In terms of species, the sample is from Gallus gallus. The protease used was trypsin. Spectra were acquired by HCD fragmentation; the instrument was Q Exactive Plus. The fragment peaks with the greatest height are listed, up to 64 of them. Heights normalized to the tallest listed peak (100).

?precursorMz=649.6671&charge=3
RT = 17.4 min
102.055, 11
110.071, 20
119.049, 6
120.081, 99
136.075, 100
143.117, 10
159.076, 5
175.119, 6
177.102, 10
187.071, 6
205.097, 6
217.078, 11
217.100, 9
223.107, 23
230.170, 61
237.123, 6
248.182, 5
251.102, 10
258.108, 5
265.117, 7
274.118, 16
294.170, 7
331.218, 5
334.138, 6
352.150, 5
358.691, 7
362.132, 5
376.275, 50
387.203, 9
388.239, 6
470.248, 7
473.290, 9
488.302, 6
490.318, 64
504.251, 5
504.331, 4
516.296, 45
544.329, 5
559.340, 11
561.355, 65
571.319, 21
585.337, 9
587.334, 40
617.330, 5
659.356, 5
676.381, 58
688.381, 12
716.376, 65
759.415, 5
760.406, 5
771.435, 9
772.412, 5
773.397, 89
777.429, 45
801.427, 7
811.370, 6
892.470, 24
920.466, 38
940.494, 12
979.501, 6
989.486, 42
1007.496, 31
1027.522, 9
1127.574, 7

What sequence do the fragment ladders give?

The precursor ion (m/z 649.6671, charge 3+) has a neutral mass of 1945.979 Da.

Series: y; read from: C-terminus; start: water plus a proton (19.018):
y1 376.275: +357.257 = K(+229.16)
y2 490.318: +114.043 = N
y3 561.355: +71.037 = A
y4 676.381: +115.026 = D
y5 777.429: +101.048 = T
y6 940.494: +163.065 = Y
y7 1027.522: +87.028 = S
Gap from the last y ion to MH+: 919.46 = a gap that this step does not resolve

b-ion ladder, read starting at the N-terminus, from a single proton (1.007):
b1 331.218: +330.211 = T with the terminal +229.16
b2 388.239: +57.021 = G
b3 516.296: +128.057 = Q
b4 587.334: +71.038 = A
b5 716.376: +129.042 = E
b6 773.397: +57.021 = G
b7 920.466: +147.069 = F
b8 1007.496: +87.030 = S

The matching sequence is (tmt)-TGQAEGFSYTDANK(tmt), which has a calculated mass of 1945.979 Da.

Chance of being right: 99%
Peak assignments:
  102.055 Imm-E
  120.081 Imm-F
  136.075 Imm-Y
  159.076 internal EG-CO
  177.102 internal GF-CO
  187.071 internal EG
  205.097 internal GF
  223.107 internal SY-CO
  230.170 intact tag
  237.123 internal YT-CO
  251.102 internal SY
  258.108 internal AEG
  265.117 internal YT
  331.218 b_1
  334.138 internal EGF
  352.150 internal SYT
  376.275 y_1
  388.239 b_2
  473.290 y_2-NH3
  488.302 a_3
  490.318 y_2
  516.296 b_3
  544.329 y_3-NH3
  559.340 a_4
  561.355 y_3
  587.334 b_4
  659.356 y_4-NH3
  676.381 y_4
  688.381 a_5
  716.376 b_5
  759.415 y_5-H2O
  760.406 y_5-NH3
  773.397 b_6
  777.429 y_5
  892.470 a_7
  920.466 b_7
  940.494 y_6
  979.501 a_8
  989.486 b_8-H2O
  1007.496 b_8
  1027.522 y_7